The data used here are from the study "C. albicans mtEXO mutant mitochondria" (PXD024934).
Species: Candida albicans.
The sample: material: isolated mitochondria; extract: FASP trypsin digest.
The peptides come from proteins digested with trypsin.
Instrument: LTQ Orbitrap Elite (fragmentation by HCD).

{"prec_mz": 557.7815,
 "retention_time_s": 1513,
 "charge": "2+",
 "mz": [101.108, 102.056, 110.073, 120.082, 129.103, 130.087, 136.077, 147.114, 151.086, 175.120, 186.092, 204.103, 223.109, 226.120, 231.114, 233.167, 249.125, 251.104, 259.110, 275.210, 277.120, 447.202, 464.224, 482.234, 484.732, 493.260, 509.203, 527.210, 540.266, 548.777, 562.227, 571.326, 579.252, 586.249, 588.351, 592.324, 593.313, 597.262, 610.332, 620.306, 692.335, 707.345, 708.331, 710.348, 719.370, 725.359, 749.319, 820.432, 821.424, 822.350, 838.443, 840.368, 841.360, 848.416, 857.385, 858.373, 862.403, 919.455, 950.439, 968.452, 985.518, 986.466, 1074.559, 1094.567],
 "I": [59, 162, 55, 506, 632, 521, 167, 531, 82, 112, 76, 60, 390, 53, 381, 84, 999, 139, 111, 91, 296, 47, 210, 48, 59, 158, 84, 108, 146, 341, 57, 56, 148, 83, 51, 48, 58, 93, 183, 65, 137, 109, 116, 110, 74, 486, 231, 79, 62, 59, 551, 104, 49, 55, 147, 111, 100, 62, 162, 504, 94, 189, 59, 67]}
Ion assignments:
mz,ion
147.11,y1+ +K
275.21,y2+ +K
588.35,y5+ +QAN
725.36,y6+ +D[Cation:Na]
838.44,y7+ +I
985.52,y8+ +F
493.26,y8++
277.12,b2+ +EF
527.21,b4+ +ID[Cation:Na]
968.45,b8+
484.73,b8++
129.10,y1-H2O+
130.09,y1-NH3+
571.33,y5-NH3+
707.35,y6-H2O+
708.33,y6-NH3+
820.43,y7-H2O+
821.42,y7-NH3+
259.11,b2-H2O+
509.20,b4-H2O+
822.35,b7-H2O+
950.44,b8-H2O+
102.06,a1+
249.13,a2+
548.78,parent-H2O++
251.10,int(ID[Cation:Na])
101.11,imm K
120.08,imm F
Interpretation: EFIDQANKK + a sodium ion in place of a proton (+21.982 Da) (site open)
Chance of being right: 0.90
Protein: Mitochondrial outer membrane protein OM14 C-terminal domain-containing protein (CAALFM_C101490WA, Q5A8Z9)
Neutral mass: 1113.548 Da